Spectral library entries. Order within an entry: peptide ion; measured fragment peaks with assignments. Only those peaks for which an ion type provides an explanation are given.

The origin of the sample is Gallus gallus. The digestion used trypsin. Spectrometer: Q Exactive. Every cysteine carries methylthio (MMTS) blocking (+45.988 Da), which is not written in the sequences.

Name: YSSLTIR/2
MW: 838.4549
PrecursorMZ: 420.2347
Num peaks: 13
136.076 100 imm. Y
175.117 26 y1
201.123 3 SL internal
223.111 19 a2
233.093 4 b2-18
271.176 5 y2-17
286.183 2 y5-18^2
288.203 5 y2
372.226 3 y3-17
502.337 5 y4
589.367 31 y5
658.389 4 y6-18
676.400 33 y6
Certainty: very high, 99%

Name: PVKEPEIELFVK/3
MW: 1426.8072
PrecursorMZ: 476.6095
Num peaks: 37
102.056 21 imm. E
120.081 72 imm. F
129.102 100 y1-18
130.085 37 y1-17
147.113 58 y1
169.134 41 a2
215.140 17 EI-28 internal
240.134 10 KE-18 internal
243.134 39 EI internal
246.181 38 y2
258.145 6 KE internal
276.162 12 b5^2
331.680 5 b6-18^2
340.684 19 b6^2
357.215 11 VKE internal
372.191 9 ELF-18 internal
390.203 16 ELF internal
393.249 26 y3
397.223 5 b7^2
436.254 12 b4-18
454.266 32 b4
461.748 9 b8^2
469.231 7 EPEI internal
484.240 6 KEPE internal
503.286 5 IELF internal
506.335 27 y4
518.292 6 b9^2
551.316 5 b5
583.309 8 b10-17^2
617.363 9 y5-18
635.376 40 y5
662.351 6 b6-18
680.361 18 b6
729.386 6 PEIELF internal
748.459 23 y6
922.487 10 b8
974.556 25 y8
Certainty: very high, 99%

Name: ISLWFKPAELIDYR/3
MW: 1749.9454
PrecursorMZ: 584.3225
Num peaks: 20
102.055 4 imm. E
120.081 33 imm. F
136.076 19 imm. Y
159.092 38 imm. W
173.127 37 a2
175.119 18 y1
183.111 9 b2-18
201.123 17 b2
276.171 15 FK internal
296.195 6 b3-18
300.169 9 LW internal
338.183 67 y2
387.202 13 SLW internal
426.233 5 KPAE internal
453.205 10 y3
488.756 10 y8^2
566.285 7 y4
679.379 7 y5
976.511 100 y8
1251.657 11 y10
Certainty: very high, 99%

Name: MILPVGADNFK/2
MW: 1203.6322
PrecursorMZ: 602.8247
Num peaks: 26
104.053 11 imm. M
120.081 8 imm. F
147.113 7 y1
169.133 21 PV-28 internal
197.129 10 PV internal
211.145 5 LP internal
217.137 100 a2
227.173 2 IL internal
245.132 57 b2
254.150 4 PVG internal
294.182 4 y2
325.185 4 PVGA internal
375.693 1 y7^2
408.221 10 y3
424.219 30 y8^2
440.216 6 PVGAD internal
480.763 3 y9^2
523.253 6 y4
554.255 4 PVGADN internal
576.277 1 y5-18
594.288 3 y5
651.310 41 y6
750.378 19 y7
830.410 6 y8-17
847.430 63 y8
960.515 13 y9
Certainty: very high, 99%

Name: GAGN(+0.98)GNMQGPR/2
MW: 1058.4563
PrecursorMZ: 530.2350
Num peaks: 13
101.072 75 a2
104.053 8 imm. M
175.118 27 y1
272.172 20 y2
329.193 100 y3
457.247 66 y4
588.292 46 y5
702.334 37 y6
742.333 8 y7-17
759.356 56 y7
857.354 6 y8-17
874.383 39 y8
931.405 85 y9
Certainty: very high, 99%